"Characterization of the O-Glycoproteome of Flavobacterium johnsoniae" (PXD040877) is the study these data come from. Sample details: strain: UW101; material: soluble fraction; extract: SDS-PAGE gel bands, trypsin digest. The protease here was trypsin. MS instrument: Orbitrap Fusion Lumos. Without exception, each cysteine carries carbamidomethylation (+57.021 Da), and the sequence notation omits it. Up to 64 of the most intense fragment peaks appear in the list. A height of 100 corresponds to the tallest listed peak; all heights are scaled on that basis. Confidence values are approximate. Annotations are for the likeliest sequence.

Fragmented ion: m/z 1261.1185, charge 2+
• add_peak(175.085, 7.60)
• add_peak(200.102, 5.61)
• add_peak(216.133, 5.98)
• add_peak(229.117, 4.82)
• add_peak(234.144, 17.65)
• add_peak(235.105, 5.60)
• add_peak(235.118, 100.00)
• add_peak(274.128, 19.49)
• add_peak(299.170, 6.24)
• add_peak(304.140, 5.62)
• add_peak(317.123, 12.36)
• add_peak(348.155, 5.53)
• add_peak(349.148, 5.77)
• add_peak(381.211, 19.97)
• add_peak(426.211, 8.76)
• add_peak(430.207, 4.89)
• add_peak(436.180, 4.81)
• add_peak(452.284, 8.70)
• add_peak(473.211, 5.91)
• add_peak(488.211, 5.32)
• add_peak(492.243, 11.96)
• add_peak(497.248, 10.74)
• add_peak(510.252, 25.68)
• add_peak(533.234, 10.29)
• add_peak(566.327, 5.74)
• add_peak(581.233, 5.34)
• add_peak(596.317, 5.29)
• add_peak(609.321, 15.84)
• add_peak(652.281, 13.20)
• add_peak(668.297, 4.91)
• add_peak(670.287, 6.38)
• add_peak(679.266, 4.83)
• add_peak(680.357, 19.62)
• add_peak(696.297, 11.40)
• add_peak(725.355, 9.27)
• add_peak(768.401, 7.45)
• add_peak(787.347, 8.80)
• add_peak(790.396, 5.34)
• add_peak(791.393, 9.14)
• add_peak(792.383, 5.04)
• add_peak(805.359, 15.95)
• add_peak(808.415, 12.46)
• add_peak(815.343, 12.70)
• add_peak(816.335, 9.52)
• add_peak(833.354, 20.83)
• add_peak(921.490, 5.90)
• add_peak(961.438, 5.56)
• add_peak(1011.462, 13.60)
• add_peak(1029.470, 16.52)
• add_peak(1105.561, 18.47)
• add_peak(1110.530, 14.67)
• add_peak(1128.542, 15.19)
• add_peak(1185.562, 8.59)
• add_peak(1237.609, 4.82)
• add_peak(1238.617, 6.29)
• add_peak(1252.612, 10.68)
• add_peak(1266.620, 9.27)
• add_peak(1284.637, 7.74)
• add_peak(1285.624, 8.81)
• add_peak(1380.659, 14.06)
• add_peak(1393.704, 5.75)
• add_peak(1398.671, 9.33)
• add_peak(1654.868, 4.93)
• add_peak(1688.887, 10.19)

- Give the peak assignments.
  234.14: y2 +SK | 381.21: y3 +F | 510.25: y4 +E | 609.32: y5 +V | 680.36: y6 +A | 808.42: y7 +Q | 921.49: y8 +I | 1237.61: y10 +NW[+15.9949] | 1393.70: y12 +GV | 1688.89: y15 +PVV | 235.12: b2 +HP | 670.29: b6 | 833.35: b7 +Y | 1029.47: b9 +PV | 1128.54: b10 +V | 1185.56: b11 +G | 1284.64: b12 +V | 1398.67: b13 +N | 216.13: y2-H2O | 492.24: y4-H2O | 790.40: y7-H2O | 791.39: y7-NH3 | 1105.56: y9-H2O | 304.14: b3-H2O | 652.28: b6-H2O | 815.34: b7-H2O | 1011.46: b9-H2O | 1110.53: b10-H2O | 1266.62: b12-H2O | 1380.66: b13-H2O | 805.36: a7 | 1252.61: precursor-NH3^2 | 200.10: int. QA | 229.12: int. VE | 235.11: int. YA | 299.17: int. QAV | 317.12: int. NW[+15.9949] | 348.16: int. PSY | 349.15: int. YAN | 430.21: int. NW[+15.9949]I | 436.18: int. SYAN | 452.28: int. PVVGV | 473.21: int. GVNW[+15.9949] | 533.23: int. PSYAN | 566.33: int. PVVGVN | 696.30: int. PSYANY | 1238.62: y10 iso1

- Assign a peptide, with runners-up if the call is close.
  HPSYANYPVVGVNW[+15.9949]IQAVEFSK (prob. 90%)

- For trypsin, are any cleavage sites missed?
  Missed sites: 0.

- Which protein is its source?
  GldJ (gldJ, A5FJM9), residues 156 to 177.

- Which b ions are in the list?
  b2, b6, b7, b9, b10, b11, b12 and b13.

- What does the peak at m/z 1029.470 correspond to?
  m/z: 1029.470 | Ion: b9 | Description: the first 9 residues (HPSYANYPV), charge 1+